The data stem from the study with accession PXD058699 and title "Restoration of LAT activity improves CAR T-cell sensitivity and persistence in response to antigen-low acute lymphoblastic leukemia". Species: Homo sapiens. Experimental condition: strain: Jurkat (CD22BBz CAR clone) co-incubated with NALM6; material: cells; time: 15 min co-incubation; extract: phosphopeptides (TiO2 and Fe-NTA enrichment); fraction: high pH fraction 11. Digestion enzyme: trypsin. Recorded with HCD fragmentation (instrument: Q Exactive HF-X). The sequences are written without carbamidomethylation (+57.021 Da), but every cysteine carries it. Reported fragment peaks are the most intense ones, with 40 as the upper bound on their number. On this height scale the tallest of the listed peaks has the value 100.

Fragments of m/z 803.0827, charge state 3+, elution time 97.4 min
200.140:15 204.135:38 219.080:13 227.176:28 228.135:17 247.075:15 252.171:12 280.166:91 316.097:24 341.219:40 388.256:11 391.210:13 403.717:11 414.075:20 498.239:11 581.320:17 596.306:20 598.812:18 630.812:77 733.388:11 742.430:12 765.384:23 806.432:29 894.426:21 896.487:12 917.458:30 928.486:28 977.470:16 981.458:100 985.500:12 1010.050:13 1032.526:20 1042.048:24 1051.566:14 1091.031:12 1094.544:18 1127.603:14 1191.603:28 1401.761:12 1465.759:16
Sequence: IINLGPVHPGPLS[Phospho]PEPQPM[Oxidation]GVR[Label:13C(6)]
Confidence: fairly high, 90%
Monoisotopic mass: 2406.2226 Da | Error: +1.5 ppm | Intensity explained: 35% | Bonds covered: 7 of 21 | Protein's organism: Homo sapiens | Measured neutral mass: 2406.226 Da | Order taken from the database: G5-S13, P14-E15, P16-Q17, P18-R22
Fragment assignments: 227.176 [b2], 341.219 [b3], 391.210 [int GPVH], 403.717 [y7++], 581.320 [y5], 733.388 [y14-H3PO4++], 742.430 [y7-CH4SO], 765.384 [y21+++], 806.432 [y7], 917.458 [y8-H2O], 928.486 [y18-H3PO4++], 977.470 [y18++], 1032.526 [y9], 1042.048 [y20-H3PO4++], 1091.031 [y20++], 1465.759 [y14-H3PO4]